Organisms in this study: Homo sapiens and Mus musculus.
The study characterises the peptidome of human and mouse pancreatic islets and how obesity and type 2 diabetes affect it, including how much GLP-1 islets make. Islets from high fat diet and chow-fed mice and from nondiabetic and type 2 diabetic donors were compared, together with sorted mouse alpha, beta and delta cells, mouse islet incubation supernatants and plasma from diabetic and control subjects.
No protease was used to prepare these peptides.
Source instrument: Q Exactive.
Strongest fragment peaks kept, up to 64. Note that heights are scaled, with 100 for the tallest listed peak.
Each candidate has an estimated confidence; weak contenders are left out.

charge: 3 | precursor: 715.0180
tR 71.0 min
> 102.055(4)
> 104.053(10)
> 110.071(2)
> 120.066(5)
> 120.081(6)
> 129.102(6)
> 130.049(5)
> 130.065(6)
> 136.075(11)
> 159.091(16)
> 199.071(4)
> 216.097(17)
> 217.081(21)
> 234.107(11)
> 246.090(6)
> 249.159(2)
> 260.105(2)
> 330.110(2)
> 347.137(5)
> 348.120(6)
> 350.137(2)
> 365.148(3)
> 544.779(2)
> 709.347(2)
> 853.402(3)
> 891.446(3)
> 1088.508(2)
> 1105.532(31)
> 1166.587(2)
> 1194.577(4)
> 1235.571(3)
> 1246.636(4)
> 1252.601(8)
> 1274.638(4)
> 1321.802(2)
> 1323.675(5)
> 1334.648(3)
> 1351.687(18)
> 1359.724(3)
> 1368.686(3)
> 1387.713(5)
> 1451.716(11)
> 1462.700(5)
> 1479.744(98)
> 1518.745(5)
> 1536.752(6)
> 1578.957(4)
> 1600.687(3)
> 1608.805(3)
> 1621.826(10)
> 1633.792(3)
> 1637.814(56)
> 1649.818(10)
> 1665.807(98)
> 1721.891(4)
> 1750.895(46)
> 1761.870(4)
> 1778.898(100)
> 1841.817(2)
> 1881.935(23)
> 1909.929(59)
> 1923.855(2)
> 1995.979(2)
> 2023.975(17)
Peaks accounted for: [(120.07, "y1"), (234.11, "y2"), (365.15, "y3"), (891.45, "y7"), (1105.53, "b9"), (1252.60, "b10"), (1351.69, "b11"), (1479.74, "b12"), (1665.81, "b13"), (1778.90, "b14"), (1909.93, "b15"), (2023.98, "b16"), (102.06, "y1-H2O"), (216.10, "y2-H2O"), (217.08, "y2-NH3"), (347.14, "y3-H2O"), (348.12, "y3-NH3"), (1088.51, "b9-NH3"), (1235.57, "b10-NH3"), (1334.65, "b11-NH3"), (1462.70, "b12-NH3"), (1761.87, "b14-NH3"), (249.16, "a2"), (1323.68, "a11"), (1637.81, "a13"), (1750.90, "a14"), (1881.94, "a15"), (1995.98, "a16"), (709.35, "p-NH3+++"), (246.09, "internal MN"), (104.05, "immonium M"), (120.08, "immonium F"), (136.08, "immonium Y"), (159.09, "immonium W")]
Best hit: YLDSRRAQDFVQWLMNT
ID confidence: 98%
Could also be: none in contention
Modifications: none
Elemental formula: C95H143N27O28S
Mass error: +0.2 ppm
Explained intensity: 85%
Bonds covered: 8 of 16
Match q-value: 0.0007
Measured neutral mass: 2142.032 Da